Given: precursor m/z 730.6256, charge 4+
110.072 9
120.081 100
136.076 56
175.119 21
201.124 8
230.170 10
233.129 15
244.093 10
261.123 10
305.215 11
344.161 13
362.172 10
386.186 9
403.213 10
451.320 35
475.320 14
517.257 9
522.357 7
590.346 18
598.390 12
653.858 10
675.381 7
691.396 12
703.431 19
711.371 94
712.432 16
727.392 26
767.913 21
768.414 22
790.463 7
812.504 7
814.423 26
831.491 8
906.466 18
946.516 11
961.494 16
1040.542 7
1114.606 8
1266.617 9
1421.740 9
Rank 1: [TMTpro]-GLPYRATENDIYNFFSPLNPMR
Est. probability: 99%
Not ruled out: none in contention
Calculated mass: 2918.4710 Da; Intensity explained: 68%; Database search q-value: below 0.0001; Species: Homo sapiens; Stretches of unproven order: G1-L2, P3-N9, Y12-N13, P17-L18, P20-M21
Peak identities: 175.12 is y1, 403.21 is y3, 517.26 is y4, 727.39 is y6, 814.42 is y7, 961.49 is y8, 475.32 is b2, 653.86 is b9(2+), 1421.74 is b10, 711.37 is b10(2+), 767.91 is b11(2+), 906.47 is b13(2+), 386.19 is y3-NH3, 233.13 is int. PY-CO, 244.09 is int. EN, 261.12 is int. PY, 120.08 is imm F, 136.08 is imm Y, 305.22 is whole tag, 768.41 is b11(2+) 13C

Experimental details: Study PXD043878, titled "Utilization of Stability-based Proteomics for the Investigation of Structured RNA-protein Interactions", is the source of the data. The sample was taken from Homo sapiens. Sample details: strain: LNCaP; material: nuclear lysate. Digest: trypsin. Acquired on Orbitrap Exploris 480 with HCD.